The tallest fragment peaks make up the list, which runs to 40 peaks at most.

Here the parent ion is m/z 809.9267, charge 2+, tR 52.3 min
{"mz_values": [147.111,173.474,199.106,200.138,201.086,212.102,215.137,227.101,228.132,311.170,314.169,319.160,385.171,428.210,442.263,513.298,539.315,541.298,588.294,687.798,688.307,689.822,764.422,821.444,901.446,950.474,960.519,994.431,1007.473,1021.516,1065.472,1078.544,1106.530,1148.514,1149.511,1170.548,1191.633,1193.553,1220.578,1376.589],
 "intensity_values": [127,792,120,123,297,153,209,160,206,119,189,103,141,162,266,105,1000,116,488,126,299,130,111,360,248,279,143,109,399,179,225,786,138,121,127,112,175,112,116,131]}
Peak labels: {"y1 +K": 147.111, "y4 +PPT": 442.263, "y5 +P": 539.315, "y7 +PQ": 764.422, "y8 +G": 821.444, "y10 +AE": 1021.516, "y11 +G": 1078.544, "y12 +L": 1191.633, "b2 +AE": 201.086, "b3 +L": 314.169, "b4 +N": 428.210, "b5 +L": 541.298, "a5": 513.298, "int. PT": 199.106, "int. LN-CO": 200.138, "int. LN": 228.132}
Possible identities:
* AELNLGAEGPQPPPTK (very high)
Mods: none | Molecular formula: C71H115N19O24 | Mass error: +1.6 ppm | Bond coverage: 10 of 15 | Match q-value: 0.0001

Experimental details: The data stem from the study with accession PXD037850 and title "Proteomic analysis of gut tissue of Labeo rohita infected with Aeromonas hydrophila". Source species: Labeo rohita. The sample: material: intestine tissue; treatment: vehicle (PBS injection); time: 48 hours post infection. The peptides result from digestion with trypsin. The instrument was Orbitrap Fusion, and the fragmentation method was HCD.